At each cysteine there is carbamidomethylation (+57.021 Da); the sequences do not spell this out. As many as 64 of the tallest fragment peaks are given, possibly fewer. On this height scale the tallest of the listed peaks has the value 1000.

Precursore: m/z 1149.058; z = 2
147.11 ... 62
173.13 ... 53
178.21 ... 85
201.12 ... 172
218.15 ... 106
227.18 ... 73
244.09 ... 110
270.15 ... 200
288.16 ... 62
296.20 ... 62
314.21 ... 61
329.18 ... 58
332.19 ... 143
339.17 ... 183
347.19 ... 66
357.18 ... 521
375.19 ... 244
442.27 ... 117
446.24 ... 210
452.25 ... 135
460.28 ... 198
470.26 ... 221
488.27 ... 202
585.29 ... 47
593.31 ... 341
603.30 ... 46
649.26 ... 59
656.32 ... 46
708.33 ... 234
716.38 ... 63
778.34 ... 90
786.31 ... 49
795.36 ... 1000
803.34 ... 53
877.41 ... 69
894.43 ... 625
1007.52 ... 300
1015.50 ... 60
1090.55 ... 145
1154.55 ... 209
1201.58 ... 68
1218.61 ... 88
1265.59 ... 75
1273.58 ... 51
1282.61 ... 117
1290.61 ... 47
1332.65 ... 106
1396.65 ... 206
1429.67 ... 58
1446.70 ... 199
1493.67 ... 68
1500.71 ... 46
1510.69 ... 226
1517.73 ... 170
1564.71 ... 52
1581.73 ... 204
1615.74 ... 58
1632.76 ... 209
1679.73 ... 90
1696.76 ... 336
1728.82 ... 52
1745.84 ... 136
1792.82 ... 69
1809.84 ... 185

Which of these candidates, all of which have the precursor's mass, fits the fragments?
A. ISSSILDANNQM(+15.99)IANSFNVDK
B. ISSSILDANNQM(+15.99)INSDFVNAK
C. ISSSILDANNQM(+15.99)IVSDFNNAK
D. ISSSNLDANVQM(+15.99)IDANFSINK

The answer is C, ISSSILDANNQM(+15.99)IVSDFNNAK. b and y ion matches: 17 for A, 20 for B, 23 for C and 4 for D.

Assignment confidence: 99%
Marked peaks:
| m/z | ion |
|---|---|
| 147.11 | y1 |
| 218.15 | y2 |
| 332.19 | y3 |
| 446.24 | y4 |
| 593.31 | y5 |
| 708.33 | y6 |
| 795.36 | y7 |
| 894.43 | y8 |
| 1007.52 | y9 |
| 1154.55 | y10 |
| 1282.61 | y11 |
| 1396.65 | y12 |
| 1510.69 | y13 |
| 1581.73 | y14 |
| 1696.76 | y15 |
| 1809.84 | y16 |
| 201.12 | b2 |
| 288.16 | b3 |
| 375.19 | b4 |
| 488.27 | b5 |
| 716.38 | b7 |
| 1015.50 | b10 |
| 1290.61 | b12 |
| 778.34 | y7-NH3 |
| 877.41 | y8-NH3 |
| 1090.55 | y10-CH4SO |
| 1218.61 | y11-CH4SO |
| 1265.59 | y11-NH3 |
| 1332.65 | y12-CH4SO |
| 1446.70 | y13-CH4SO |
| 1493.67 | y13-NH3 |
| 1517.73 | y14-CH4SO |
| 1564.71 | y14-NH3 |
| 1632.76 | y15-CH4SO |
| 1679.73 | y15-NH3 |
| 1745.84 | y16-CH4SO |
| 1792.82 | y16-NH3 |
| 270.15 | b3-H2O |
| 357.18 | b4-H2O |
| 470.26 | b5-H2O |
| 1273.58 | b12-NH3 |
| 173.13 | a2 |
| 347.19 | a4 |
| 460.28 | a5 |
| 227.18 | internal IL |
| 296.20 | internal SIL-H2O |
| 314.21 | internal SIL |